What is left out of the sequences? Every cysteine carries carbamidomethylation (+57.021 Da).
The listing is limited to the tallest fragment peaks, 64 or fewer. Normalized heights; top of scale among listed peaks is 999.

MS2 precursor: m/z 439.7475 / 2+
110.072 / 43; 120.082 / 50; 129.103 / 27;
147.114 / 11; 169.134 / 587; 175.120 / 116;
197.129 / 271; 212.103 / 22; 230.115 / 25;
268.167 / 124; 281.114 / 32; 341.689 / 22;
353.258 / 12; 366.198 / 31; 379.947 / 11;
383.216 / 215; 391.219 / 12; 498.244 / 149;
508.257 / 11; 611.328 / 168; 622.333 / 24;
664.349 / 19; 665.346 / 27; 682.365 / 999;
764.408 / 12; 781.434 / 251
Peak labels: y1 175.120, y3 383.216, y4 498.244, y5 611.328, y6 682.365, y6++ 341.689, y7 781.434, y7++ 391.219, b2 197.129, b3 268.167, y6-H2O 664.349, y7-NH3 764.408, a2 169.134, immonium H 110.072
Top candidate: PVALDAHR
Est. probability: 0.99
PTMs: none; Formula: C38H63N13O11; Calculated monoisotopic mass: 877.4770 Da; Precursor error: +3.9 ppm; Backbone bonds with an ion: 6 of 7

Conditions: The sample analysed here came from Homo sapiens. Fragmentation was carried out by HCD.